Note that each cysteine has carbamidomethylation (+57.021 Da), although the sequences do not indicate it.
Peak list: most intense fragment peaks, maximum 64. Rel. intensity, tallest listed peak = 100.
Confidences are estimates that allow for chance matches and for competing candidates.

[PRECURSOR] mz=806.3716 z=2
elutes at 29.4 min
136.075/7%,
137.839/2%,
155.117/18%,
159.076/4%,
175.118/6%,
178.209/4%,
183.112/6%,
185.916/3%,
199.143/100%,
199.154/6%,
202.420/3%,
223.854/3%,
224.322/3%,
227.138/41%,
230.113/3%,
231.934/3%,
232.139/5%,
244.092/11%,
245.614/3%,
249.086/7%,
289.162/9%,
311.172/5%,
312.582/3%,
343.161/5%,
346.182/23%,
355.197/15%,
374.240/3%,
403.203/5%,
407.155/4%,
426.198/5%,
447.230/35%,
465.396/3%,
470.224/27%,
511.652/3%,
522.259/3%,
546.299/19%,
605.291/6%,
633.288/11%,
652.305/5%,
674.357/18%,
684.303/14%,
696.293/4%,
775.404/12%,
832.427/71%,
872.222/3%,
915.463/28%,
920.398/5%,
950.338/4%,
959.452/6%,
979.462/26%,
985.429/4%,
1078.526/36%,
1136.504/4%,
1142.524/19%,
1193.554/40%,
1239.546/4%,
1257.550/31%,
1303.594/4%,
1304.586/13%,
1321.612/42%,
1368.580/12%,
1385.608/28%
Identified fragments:
175.118 y1 +R
232.139 y2 +G
289.162 y3 +G
346.182 y4 +G
447.230 y5 +T
546.299 y6 +V
674.357 y7 +Q
775.404 y8 +T
832.427 y9 +G
979.462 y10 +M(+15.99)
1142.524 y11 +Y
1257.550 y12 +D
1385.608 y13 +Q
227.138 b2 +(+26.02)-TV
355.197 b3 +Q
470.224 b4 +D
633.288 b5 +Y
915.463 y10-CH4SO
1078.526 y11-CH4SO
1193.554 y12-CH4SO
1239.546 y12-H2O
1321.612 y13-CH4SO
1368.580 y13-NH3
684.303 y13-H2O 2+
199.143 a2
605.291 a5
159.076 int. GT
230.113 int. TQ
244.092 int. QD
343.161 int. VQD
407.155 int. QDY
136.075 immonium Y
Hits: {"(+26.02)-TVQDYM(+15.99)GTQVTGGGR": "moderate, 80%", "other": "very low, 20%"}

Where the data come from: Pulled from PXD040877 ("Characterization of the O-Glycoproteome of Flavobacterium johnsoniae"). Sample organism: Flavobacterium johnsoniae UW101. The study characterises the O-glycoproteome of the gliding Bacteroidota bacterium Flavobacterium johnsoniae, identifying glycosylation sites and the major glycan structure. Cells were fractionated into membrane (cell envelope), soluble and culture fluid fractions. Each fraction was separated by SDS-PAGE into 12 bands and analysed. Recorded for this sample: strain: UW101; extract: SDS-PAGE gel bands, trypsin digest. Digestion enzyme: trypsin. Spectrometer: Orbitrap Fusion Lumos.